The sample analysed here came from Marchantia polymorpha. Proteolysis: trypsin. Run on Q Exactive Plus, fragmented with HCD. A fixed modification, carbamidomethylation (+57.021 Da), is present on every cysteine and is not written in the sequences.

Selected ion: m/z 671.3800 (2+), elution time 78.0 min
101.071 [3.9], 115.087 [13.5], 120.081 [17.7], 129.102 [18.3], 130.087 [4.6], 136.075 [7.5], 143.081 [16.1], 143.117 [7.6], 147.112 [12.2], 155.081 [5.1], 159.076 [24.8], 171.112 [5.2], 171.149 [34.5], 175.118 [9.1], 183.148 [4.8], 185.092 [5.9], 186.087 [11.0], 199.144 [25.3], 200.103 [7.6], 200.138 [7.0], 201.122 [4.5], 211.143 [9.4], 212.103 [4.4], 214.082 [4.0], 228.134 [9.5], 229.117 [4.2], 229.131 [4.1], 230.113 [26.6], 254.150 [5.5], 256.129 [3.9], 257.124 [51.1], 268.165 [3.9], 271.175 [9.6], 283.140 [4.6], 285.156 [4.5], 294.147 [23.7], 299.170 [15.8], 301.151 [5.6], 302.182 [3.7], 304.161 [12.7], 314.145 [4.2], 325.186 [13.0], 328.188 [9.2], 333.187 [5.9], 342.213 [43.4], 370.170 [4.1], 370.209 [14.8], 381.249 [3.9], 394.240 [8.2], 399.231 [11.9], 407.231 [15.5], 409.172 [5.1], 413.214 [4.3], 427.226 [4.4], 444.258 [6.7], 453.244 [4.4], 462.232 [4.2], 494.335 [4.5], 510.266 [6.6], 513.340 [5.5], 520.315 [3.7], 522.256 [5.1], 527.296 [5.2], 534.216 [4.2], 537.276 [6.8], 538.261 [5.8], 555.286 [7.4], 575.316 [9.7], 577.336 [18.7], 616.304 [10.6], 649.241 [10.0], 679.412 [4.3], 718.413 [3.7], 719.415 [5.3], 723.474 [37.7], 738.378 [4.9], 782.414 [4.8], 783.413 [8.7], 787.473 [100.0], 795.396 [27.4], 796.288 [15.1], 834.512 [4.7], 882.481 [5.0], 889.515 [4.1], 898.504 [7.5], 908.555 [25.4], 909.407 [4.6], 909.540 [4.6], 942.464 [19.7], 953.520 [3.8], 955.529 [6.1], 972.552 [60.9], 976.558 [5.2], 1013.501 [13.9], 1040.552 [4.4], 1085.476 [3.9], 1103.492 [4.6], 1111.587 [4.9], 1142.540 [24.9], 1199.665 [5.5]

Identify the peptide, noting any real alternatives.
AAGGIGQPLGLLM[Oxidation]K - firm, 99%

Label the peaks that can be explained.
101.071	immonium Q
115.087	a2
129.102	y1-H2O
130.087	y1-NH3
143.081	b2
147.112	y1
186.087	int AGG
200.103	b3
228.134	int GGI
257.124	b4
268.165	int PLG
283.140	int GQP
285.156	int GGIG
294.147	y2
299.170	int IGQ
342.213	a5
370.209	b5
381.249	int PLGL
394.240	y7 2+
407.231	y3
427.226	b6
494.335	int PLGLL
513.340	y5-CH4SO
520.315	y4
527.296	a7
537.276	b7-H2O
538.261	b7-NH3
555.286	b7
577.336	y5
723.474	y7-CH4SO
787.473	y7
898.504	y8-NH3
908.555	y9-CH4SO
955.529	y9-NH3
972.552	y9

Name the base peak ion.
What appears at m/z 787.473 is y7, namely the last 7 residues (PLGLLMK), charge 1+.

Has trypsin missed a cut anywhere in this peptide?
The peptide contains none.

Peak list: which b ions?
b2, b3, b4, b5, b6 and b7.